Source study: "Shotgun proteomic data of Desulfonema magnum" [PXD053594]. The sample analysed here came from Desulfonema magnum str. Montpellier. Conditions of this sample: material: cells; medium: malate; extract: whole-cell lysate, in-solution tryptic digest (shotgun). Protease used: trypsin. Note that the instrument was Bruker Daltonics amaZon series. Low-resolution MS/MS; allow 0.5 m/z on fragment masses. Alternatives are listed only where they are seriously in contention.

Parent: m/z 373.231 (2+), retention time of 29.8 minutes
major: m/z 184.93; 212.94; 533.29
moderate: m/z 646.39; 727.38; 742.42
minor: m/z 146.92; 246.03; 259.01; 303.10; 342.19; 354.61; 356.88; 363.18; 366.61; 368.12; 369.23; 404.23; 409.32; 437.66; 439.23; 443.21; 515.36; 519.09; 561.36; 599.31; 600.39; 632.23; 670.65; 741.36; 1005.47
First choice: VLETGVK (prob. 99%)
Theoretical neutral mass: 744.4382 Da; Backbone bonds with an ion: 6 of 6; From protein: ATP synthase subunit beta (atpD, A0A975BXK7); Protein's organism: Desulfonema magnum; Precursor neutral mass: 744.447 Da; Order not fixed by the main ion series: none
Annotated peaks: 533.29 y5, 212.94 b2, 646.39 y6, 404.23 y4, 303.10 y3, 515.36 y5-H2O, 599.31 b6, 246.03 y2, 443.21 b4, 342.19 b3